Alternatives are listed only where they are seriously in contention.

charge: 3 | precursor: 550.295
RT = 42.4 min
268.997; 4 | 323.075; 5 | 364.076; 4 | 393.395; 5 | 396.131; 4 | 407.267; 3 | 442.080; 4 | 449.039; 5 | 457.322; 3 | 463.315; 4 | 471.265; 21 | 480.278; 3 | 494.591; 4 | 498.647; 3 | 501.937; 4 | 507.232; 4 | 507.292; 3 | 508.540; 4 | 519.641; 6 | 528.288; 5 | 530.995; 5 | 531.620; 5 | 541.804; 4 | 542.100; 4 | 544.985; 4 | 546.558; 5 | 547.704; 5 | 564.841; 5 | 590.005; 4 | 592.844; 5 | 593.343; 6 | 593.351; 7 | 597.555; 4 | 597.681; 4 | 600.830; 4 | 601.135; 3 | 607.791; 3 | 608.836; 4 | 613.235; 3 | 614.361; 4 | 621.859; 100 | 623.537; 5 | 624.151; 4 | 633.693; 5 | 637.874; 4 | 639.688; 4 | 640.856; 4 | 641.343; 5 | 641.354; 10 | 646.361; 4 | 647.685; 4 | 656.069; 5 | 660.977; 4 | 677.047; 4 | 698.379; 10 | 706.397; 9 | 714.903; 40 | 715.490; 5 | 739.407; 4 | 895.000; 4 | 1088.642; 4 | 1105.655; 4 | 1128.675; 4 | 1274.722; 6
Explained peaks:
1128.675	y9
564.841	y9++
593.351	y10++ +G
621.859	y11++ +G
714.903	y12++ +W
706.397	y12-NH3++
Putative IDs: {"GYWGGPAFLRKLFH": "good, 90%"}
Modifications: none | Molecular formula: C82H113N21O16 | Calculated mass: 1647.8674 Da | Share of listed intensity explained: 38% | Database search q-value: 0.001 | From protein: Sulfide:quinone oxidoreductase, mitochondrial (Sqor, Q9R112) | Location: 433-446 | Taxon: Mus musculus | Neutral mass: 1647.863 Da

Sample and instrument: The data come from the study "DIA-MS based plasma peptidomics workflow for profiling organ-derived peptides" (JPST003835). Sample origin: Mus musculus. These are peptides measured without any protease digest. Instrument used: timsTOF HT.